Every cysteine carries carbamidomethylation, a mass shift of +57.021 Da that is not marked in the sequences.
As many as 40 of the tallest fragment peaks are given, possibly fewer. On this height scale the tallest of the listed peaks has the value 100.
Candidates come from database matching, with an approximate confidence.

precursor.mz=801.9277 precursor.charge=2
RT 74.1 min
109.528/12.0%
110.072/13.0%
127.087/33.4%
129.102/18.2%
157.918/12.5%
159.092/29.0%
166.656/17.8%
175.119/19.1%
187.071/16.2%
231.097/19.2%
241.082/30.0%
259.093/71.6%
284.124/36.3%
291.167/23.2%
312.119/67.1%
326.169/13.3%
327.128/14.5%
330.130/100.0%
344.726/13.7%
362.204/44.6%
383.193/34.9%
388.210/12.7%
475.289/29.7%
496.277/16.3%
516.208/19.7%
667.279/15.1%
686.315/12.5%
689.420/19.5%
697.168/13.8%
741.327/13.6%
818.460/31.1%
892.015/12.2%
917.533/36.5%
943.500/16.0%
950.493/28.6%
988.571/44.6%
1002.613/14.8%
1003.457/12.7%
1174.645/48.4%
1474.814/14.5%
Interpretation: EEAVWAVETLIASGK
Confidence in the match: 99%
Runners-up: none close
Modifications: none; Molecular formula: C72H115N17O24; Intensity explained: 59%; Source protein: Betaine--homocysteine S-methyltransferase 1 (BHMT, Q93088); Taxon: Homo sapiens; Observed mass: 1601.841 Da
Marked peaks: y3 291.167 | y4 362.204 | y5 475.289 | y7 689.420 | y8 818.460 | y9 917.533 | y10 988.571 | y11 1174.645 | b2 259.093 | b3 330.130 | b6 686.315 | y1-H2O 129.102 | b2-H2O 241.082 | b3-H2O 312.119 | a2 231.097 | imm W 159.092

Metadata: The specimen is from Homo sapiens. Conditions of this sample: clinical group: histologically normal; time: adult; material: kidney; extract: basic reversed-phase peptide fractionation; method: basic reversed-phase fractionation, LTQ Orbitrap Velos; fraction: 19. Ion dissociation was performed by HCD.